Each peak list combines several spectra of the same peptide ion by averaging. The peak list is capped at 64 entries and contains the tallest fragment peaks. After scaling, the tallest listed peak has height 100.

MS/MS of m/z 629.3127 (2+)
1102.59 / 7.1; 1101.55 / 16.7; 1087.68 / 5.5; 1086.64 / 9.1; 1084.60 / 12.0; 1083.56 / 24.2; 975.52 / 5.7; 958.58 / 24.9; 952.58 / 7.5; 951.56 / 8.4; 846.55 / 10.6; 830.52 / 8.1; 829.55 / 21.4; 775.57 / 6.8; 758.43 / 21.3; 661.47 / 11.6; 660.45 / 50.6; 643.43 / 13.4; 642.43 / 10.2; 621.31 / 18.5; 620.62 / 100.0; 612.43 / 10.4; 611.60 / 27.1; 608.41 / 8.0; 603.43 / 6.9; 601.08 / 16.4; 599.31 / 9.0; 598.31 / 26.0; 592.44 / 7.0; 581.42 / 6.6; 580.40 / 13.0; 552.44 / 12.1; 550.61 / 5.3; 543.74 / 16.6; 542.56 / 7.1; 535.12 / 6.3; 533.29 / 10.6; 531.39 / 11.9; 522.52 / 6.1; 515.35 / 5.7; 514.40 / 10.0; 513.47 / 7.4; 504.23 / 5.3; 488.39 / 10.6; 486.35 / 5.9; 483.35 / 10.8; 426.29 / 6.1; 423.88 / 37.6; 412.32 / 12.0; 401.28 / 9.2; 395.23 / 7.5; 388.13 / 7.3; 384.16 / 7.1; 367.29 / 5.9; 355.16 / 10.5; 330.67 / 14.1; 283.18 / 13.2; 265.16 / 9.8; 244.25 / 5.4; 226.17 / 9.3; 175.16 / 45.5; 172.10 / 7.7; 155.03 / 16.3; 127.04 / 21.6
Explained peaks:
y1 +R	175.16
y4 +LSR	531.39
y5 +E	660.45
y5 2+	330.67
y6 +D	775.57
y7 +A	846.55
y7 2+	423.88
y8 +E	975.52
y8 2+	488.39
y9 2+ +Q	552.44
y10 2+ +P	601.08
b2 +GP	155.03
b3 +Q	283.18
b4 +E	412.32
b5 +A	483.35
b6 +D	598.31
b10	1083.56
y3-NH3	401.28
y4-H2O	513.47
y4-NH3	514.40
y5-H2O	642.43
y5-NH3	643.43
y6-NH3	758.43
b3-H2O	265.16
b4-NH3	395.23
a2	127.04
a4	384.16
prec-H2O 2+	620.62
b6 isotope	599.31
y5 isotope	661.47
b10 isotope	1084.60
Match: GPQEADELSRR (almost certain, 99%)
Formula: C50H84N18O20; Monoisotopic mass: 1256.6109 Da

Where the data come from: Species sampled: Zea mays. MS2 fragmentation method: HCD. Fragment m/z values are accurate only to about 0.5.